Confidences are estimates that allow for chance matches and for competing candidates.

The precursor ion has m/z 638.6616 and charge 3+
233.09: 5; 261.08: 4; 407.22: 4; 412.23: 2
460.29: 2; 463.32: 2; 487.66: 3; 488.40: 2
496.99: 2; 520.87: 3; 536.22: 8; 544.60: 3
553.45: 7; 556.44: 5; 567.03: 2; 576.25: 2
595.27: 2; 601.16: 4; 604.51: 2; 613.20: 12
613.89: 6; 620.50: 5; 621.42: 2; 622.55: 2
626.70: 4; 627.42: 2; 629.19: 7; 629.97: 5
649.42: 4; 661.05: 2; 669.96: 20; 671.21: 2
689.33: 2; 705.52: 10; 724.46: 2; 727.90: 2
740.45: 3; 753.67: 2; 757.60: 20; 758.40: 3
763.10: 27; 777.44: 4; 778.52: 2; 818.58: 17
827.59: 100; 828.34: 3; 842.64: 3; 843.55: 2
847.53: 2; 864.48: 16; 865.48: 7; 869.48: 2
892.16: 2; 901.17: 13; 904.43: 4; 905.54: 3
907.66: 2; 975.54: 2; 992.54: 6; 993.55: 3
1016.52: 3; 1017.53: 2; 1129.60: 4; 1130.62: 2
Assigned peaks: 520.87 (y9++); 613.20 (y11++); 669.96 (y12++); 705.52 (y13++); 763.10 (y14++); 827.59 (y15++); 901.17 (y16++); 261.08 (b2); 576.25 (b5); 689.33 (b6); 727.90 (b13++); 818.58 (y15-H2O++); 233.09 (a2)
Leading candidate: LFEDALNADNHTLTLAR
Probability: 0.99
Mods: none; Formula: C83H132N24O28; Monoisotopic mass: 1912.9643 Da; Mass error: -0.7 ppm; Bond coverage: 8 of 16; Measured neutral mass: 1912.963 Da

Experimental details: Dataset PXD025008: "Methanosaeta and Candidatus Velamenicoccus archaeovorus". Conditions of this sample: run type: fraction series; organism: Methanosaeta and Candidatus Velamenicoccus archaeovorus (enrichment culture); material: cells; medium: methanogenic medium with limonene as carbon source; extract: 10 000 S pellet (10kS cells); fraction: gel slice 01. Digestion: trypsin. Setup: LTQ Orbitrap Velos, CID. Fragment tolerance: 0.5 m/z.